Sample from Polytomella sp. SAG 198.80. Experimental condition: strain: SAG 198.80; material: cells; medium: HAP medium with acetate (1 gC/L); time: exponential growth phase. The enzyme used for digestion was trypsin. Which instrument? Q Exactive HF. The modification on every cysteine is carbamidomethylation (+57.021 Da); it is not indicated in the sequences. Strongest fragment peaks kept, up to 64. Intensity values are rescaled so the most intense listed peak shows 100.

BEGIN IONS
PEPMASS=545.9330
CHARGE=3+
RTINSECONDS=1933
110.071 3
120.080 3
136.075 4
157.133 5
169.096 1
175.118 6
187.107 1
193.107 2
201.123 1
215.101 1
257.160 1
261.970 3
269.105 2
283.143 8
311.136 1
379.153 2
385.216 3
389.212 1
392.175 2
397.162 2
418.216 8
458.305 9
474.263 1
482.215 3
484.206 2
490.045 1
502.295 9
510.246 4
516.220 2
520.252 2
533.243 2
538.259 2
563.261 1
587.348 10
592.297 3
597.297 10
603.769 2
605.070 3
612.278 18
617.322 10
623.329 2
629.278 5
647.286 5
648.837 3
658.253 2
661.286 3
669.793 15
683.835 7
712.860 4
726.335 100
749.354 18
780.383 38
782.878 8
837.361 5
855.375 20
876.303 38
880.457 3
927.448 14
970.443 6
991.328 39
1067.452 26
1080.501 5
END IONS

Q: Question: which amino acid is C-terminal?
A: That is arginine (R).

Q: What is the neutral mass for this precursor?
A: In daltons, 1634.777, from (m/z − 1.00728) × 3.

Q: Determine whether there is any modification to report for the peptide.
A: None.

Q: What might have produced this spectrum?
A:
1. ALIDRPDEPFCFR	99%

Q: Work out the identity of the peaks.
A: 120.080 = Imm-F | 157.133 = a2 | 175.118 = y1 | 385.216 = IDR internal | 482.215 = y3 | 603.769 = y9-NH3 2+ | 612.278 = y9 2+ | 629.278 = y4 | 661.286 = y10-NH3 2+ | 669.793 = y10 2+ | 726.335 = y5 | 782.878 = y12 2+ | 837.361 = y6-H2O | 855.375 = y6 | 1067.452 = y8
Probably co-isolated: YFYDIVDR (2+), giving 311.136 = b2 | 389.212 = y3 | 502.295 = y4 | 617.322 = y5 | 780.383 = y6 | 927.448 = y7